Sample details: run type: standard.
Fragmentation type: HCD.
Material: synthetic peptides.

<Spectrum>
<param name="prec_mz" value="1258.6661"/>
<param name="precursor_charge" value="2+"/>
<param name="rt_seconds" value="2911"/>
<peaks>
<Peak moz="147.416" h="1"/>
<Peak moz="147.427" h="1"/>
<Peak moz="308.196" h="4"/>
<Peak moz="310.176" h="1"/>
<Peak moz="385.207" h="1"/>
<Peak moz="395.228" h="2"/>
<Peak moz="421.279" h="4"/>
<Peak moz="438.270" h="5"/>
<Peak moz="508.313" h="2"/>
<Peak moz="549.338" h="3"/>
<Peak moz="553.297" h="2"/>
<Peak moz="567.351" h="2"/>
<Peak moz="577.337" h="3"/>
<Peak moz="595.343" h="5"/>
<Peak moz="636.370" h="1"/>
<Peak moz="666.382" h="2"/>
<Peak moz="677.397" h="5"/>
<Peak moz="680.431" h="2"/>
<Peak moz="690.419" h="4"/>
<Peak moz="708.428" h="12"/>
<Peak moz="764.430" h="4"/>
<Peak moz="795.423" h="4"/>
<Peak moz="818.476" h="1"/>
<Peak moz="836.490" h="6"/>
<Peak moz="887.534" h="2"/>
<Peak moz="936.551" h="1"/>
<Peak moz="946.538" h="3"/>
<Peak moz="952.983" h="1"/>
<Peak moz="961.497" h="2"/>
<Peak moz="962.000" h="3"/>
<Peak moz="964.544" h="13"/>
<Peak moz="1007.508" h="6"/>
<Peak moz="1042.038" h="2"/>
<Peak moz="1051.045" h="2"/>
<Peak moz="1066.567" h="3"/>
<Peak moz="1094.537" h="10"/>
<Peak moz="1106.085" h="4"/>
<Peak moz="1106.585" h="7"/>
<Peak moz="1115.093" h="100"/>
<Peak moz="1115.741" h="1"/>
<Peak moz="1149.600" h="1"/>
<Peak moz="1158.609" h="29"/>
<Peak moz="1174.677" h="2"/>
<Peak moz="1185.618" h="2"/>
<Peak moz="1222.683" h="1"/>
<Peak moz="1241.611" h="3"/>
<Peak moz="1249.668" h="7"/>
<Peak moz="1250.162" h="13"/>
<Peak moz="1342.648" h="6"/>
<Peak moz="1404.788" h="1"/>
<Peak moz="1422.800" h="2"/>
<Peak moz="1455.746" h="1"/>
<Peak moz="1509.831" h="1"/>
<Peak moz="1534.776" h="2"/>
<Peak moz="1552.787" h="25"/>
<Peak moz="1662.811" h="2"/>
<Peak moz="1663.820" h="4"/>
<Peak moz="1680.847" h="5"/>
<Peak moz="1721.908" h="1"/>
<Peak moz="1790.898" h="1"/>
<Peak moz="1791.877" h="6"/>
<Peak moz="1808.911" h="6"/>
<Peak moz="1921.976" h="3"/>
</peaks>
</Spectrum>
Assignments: y2 at 310.176; y3 at 438.270; y4 at 553.297; y5 at 666.382; y6 at 795.423; y8 at 1007.508; y9 at 1094.537; y10 at 1241.611; y11 at 1342.648; y12 at 1455.746; y13 at 1552.787; y14 at 1680.847; y15 at 1808.911; y16 at 1921.976; y16²⁺ at 961.497; y18²⁺ at 1066.567; y19²⁺ at 1115.093; y20²⁺ at 1158.609; b4 at 385.207; b6 at 595.343; b7 at 708.428; b8 at 836.490; b9 at 964.544; b11 at 1174.677; b13 at 1422.800; b14 at 1509.831; b16 at 1721.908; b21²⁺ at 1185.618; y13-H2O at 1534.776; y14-NH3 at 1663.820; y15-H2O at 1790.898; y15-NH3 at 1791.877; y16-NH3²⁺ at 952.983; y19-H2O²⁺ at 1106.085; y19-NH3²⁺ at 1106.585; y20-H2O²⁺ at 1149.600; b6-H2O at 577.337; b7-H2O at 690.419; b8-H2O at 818.476; b9-H2O at 946.538; b13-H2O at 1404.788; a6 at 567.351; a7 at 680.431; a9 at 936.551; p-H2O²⁺ at 1249.668; p-NH3²⁺ at 1250.162; int PPL at 308.196; int ISPP at 395.228; int PPLI at 421.279; int PPLIQ at 549.338; int PPLIQQ at 677.397; y16²⁺ M+1 at 962.000
Candidate: SISPPLIQQPITFSPDEIDKYK
Match probability: 99%
Mods: none | Molecular formula: C116H182N26O36 | Calculated monoisotopic mass: 2515.3210 Da | Precursor mass error: -1.3 ppm | Bonds covered: 18 of 21 | Neutral mass: 2515.318 Da | Order not fixed by the main ion series: S1-I2, P5-L6, P15-D16